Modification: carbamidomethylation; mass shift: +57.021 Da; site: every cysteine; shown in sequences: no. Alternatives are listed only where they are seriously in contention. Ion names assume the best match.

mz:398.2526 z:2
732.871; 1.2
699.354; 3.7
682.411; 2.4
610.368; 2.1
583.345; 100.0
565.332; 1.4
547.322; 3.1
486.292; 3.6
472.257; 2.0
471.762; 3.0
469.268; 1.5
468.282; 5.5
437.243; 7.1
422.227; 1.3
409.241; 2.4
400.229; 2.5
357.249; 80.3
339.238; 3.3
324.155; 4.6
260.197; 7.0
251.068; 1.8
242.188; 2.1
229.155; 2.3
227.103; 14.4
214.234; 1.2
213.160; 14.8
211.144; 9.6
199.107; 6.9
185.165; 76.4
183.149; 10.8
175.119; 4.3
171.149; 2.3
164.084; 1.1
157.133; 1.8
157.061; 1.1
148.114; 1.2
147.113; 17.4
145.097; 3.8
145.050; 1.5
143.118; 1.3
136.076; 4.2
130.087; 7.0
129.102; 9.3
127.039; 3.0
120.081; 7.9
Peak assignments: 147.11 y1, 260.20 y2, 357.25 y3, 486.29 y4, 583.35 y5, 682.41 y6, 213.16 b2, 129.10 y1-H2O, 130.09 y1-NH3, 242.19 y2-H2O, 339.24 y3-H2O, 468.28 y4-H2O, 469.27 y4-NH3, 565.33 y5-H2O, 185.17 a2, 183.15 int. PL-CO, 199.11 int. PE-CO, 211.14 int. PL, 227.10 int. PE, 324.16 int. PEP
Potential peptides: {"IVPEPLK": 0.99}
Elemental formula: C38H66N8O10; Theoretical neutral mass: 794.4902 Da; Error: +0.6 ppm; Intensity explained: 85%; Bonds covered: 6 of 6; Source protein: Microtubule-associated protein 6 (MAP6, Q96JE9); Residues: 741-747; Taxon: Homo sapiens

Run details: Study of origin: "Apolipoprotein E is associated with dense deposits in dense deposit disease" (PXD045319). Species of origin: Homo sapiens. Sample details: material: laser-microdissected glomeruli (FFPE kidney biopsy). Protease: trypsin.